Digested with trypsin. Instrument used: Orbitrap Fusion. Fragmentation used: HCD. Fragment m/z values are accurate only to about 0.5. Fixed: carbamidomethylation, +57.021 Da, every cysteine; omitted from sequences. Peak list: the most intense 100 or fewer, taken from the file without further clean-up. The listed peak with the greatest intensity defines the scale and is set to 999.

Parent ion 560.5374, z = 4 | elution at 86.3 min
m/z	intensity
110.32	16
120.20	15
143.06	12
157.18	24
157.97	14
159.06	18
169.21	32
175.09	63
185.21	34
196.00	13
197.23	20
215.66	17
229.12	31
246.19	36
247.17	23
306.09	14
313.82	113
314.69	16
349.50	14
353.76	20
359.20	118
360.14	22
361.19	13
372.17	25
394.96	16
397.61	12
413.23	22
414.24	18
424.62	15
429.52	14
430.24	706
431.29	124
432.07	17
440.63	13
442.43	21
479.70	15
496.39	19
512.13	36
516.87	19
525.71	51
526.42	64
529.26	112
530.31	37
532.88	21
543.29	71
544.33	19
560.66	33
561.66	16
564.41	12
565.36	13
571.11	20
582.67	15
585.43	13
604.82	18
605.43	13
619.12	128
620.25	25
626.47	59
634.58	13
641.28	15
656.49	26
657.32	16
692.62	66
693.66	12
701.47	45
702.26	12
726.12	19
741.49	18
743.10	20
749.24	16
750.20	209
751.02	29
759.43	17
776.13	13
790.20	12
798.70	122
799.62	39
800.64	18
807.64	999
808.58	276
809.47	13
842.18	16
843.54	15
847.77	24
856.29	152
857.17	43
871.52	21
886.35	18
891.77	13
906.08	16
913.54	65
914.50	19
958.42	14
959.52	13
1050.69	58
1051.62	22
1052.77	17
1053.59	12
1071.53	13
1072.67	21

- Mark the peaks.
  175.09 -> y1 +R; 246.19 -> y2 +A; 359.20 -> y3 +L; 430.24 -> y4 +A; 529.26 -> y5 +V; 626.47 -> y6 +P; 313.82 -> y6²⁺; 543.29 -> b5; 656.49 -> b6 +L; 372.17 -> b7²⁺ +S; 913.54 -> b9 +GL; 1050.69 -> b10 +H; 525.71 -> b10²⁺; 619.12 -> b11²⁺ +W; 692.62 -> b12²⁺ +F; 750.20 -> b13²⁺ +D; 807.64 -> b14²⁺ +D; 157.18 -> y1-H2O; 229.12 -> y2-NH3; 798.70 -> b14-H2O²⁺; 856.29 -> y8 or b15²⁺; 360.14 -> y3 M+1; 431.29 -> y4 M+1; 530.31 -> y5 M+1; 544.33 -> b5 M+1; 914.50 -> b9 M+1; 1051.62 -> b10 M+1

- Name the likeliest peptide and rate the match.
  DRGVDLSGLHWFDDPVALAR (99%)

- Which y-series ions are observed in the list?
  y1, y2, y3, y4, y5 and y6.

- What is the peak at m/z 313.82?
  At m/z 313.82: y6²⁺, corresponding to the last 6 residues (PVALAR), charge 2+.